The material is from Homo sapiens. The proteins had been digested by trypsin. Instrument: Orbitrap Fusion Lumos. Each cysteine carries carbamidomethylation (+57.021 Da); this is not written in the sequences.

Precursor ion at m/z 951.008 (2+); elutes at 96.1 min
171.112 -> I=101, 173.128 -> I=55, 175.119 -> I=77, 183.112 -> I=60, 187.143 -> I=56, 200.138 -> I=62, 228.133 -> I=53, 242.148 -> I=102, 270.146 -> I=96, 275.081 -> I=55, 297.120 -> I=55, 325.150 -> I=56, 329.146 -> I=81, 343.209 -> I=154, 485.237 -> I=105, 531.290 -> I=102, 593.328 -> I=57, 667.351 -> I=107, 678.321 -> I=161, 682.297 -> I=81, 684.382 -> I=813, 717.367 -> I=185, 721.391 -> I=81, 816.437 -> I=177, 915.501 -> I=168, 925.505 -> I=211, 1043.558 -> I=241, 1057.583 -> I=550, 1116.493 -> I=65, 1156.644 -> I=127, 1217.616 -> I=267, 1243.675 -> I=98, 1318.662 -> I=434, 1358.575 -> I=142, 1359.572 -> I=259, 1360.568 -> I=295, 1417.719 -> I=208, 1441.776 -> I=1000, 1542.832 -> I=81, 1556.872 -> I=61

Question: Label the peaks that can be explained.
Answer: 175.119 y1; 343.209 y3; 531.290 y5; 717.367 y6; 816.437 y7; 915.501 y8; 1043.558 y9; 1156.644 y10; 1243.675 y11; 1441.776 y13; 721.391 y13++; 1542.832 y14; 183.112 b2-H2O; 270.146 b3-H2O; 173.128 a2

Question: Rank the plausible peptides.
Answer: {"LSSATPTSLQVVWSTPAR": "very strong"}
Likely also present: VAEGQVTCPYLPPFPAR, 2+, precursor 951.48. Ions: 171.112 b2; 485.237 b5; 684.382 y6; 1057.583 y9; 1217.616 y10; 1318.662 y11; 1417.719 y12